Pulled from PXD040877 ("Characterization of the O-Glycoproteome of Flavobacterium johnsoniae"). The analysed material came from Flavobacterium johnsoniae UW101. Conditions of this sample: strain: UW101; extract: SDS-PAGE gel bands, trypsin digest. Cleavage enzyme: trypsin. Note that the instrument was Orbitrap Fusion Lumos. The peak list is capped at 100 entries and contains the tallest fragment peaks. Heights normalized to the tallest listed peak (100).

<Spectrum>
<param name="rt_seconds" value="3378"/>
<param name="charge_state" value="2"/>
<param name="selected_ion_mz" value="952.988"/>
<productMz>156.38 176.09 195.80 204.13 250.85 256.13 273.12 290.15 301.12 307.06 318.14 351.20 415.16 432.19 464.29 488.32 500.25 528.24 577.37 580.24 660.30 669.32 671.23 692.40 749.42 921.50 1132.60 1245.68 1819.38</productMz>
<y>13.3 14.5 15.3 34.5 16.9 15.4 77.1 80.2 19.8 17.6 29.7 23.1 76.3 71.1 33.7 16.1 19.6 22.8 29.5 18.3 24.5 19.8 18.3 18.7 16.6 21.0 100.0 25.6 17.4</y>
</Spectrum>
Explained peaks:
204.13 y2+ +GK
351.20 y3+ +F
464.29 y4+ +L
577.37 y5+ +I
692.40 y6+ +D
749.42 y7+ +G
921.50 y9+ +TA
1132.60 y11+ +PN
1245.68 y12+ +L
318.14 b2+ +(+26)-QY
432.19 b3+ +N
660.30 b5+ +LD
301.12 b2-NH3+
415.16 b3-NH3+
528.24 b4-NH3+
290.15 a2+
Assignment: (+26)-QYNLDLPNTAGDILFGK - 0.70; else none of these - 0.30
Neutral mass: 1903.961 Da